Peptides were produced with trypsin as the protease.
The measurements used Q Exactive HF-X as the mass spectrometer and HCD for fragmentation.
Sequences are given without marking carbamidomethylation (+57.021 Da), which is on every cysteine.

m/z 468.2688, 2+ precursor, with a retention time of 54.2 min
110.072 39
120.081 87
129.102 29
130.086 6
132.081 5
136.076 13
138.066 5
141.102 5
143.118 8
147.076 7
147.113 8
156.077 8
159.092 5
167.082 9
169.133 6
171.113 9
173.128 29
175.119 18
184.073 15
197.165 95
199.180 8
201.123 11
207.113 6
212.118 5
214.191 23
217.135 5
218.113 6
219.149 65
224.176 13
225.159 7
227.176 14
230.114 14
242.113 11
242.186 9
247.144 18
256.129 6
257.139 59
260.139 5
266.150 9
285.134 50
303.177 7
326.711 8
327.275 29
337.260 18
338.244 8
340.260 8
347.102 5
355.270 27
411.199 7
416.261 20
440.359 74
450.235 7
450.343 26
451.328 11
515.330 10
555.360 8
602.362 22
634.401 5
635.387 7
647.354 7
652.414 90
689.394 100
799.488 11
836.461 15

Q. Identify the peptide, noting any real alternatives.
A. VFSSVLAGR, 0.99

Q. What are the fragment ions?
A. 120.081 immonium F; 175.119 y1; 219.149 a2; 247.144 b2; 303.177 y3; 416.261 y4; 515.330 y5; 602.362 y6; 689.394 y7; 836.461 y8

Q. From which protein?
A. Uncharacterized conserved protein (A0A0F7SLR1), residues 216 to 224.